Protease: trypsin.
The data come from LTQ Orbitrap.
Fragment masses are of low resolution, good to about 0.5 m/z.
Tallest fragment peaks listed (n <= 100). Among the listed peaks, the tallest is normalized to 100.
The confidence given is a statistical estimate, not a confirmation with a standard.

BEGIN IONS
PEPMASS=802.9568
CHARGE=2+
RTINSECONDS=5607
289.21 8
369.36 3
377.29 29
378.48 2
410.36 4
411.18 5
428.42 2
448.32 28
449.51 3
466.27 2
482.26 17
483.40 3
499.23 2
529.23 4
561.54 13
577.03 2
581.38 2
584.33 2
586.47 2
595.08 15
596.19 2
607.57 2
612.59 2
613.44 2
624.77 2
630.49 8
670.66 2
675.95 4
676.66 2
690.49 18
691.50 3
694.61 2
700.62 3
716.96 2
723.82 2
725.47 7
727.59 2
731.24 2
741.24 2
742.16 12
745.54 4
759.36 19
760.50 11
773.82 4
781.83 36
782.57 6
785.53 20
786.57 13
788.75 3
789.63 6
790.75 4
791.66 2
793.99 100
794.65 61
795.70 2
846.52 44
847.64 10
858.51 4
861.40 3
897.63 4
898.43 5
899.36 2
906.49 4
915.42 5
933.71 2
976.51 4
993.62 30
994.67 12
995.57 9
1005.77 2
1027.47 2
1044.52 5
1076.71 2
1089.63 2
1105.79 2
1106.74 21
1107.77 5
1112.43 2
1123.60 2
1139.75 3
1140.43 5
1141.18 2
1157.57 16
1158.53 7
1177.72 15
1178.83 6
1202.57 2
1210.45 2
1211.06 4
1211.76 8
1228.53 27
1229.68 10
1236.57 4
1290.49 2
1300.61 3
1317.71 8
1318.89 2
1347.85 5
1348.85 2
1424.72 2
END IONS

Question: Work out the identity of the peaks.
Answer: 377.29 = y3 +PVR[+6.0201], 448.32 = y4 +A, 561.54 = y5 +L, 690.49 = y6 +E, 789.63 = y7 +V, 846.52 = y8 +G, 993.62 = y9 +F, 1106.74 = y10 +L, 1177.72 = y11 +A, 1347.85 = y13 +GL, 499.23 = b5, 759.36 = b7 +LF, 915.42 = b9 +GV, 1044.52 = b10 +E, 1157.57 = b11 +L, 976.51 = y9-NH3, 1089.63 = y10-NH3, 410.36 = b4-H2O, 411.18 = b4-NH3, 482.26 = b5-NH3, 897.63 = b9-H2O, 898.43 = b9-NH3, 1139.75 = b11-H2O, 1211.76 = b12-NH3, 793.99 = precursor-H2O(2+), 378.48 = y3+i, 449.51 = y4+i, 483.40 = b5-NH3+i, 691.50 = y6+i, 760.50 = b7+i, 790.75 = y7+i, 847.64 = y8+i, 899.36 = b9-NH3+i, 994.67 = y9+i, 1107.77 = y10+i, 1158.53 = b11+i, 1178.83 = y11+i, 1348.85 = y13+i

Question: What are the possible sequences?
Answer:
1. QEGLALFGVELAPVR[+6.0201], 99%

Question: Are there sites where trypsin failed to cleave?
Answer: No missed sites.

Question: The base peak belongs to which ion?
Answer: m/z 793.99 is identified as precursor-H2O(2+), representing the whole peptide after loss of water.

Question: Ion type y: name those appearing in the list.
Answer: y3, y4, y5, y6, y7, y8, y9, y10, y11 and y13.

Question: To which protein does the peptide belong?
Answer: Pre-B-cell leukemia transcription factor-interacting protein 1 (Pbxip1, Q3TVI8), residues 593 to 607.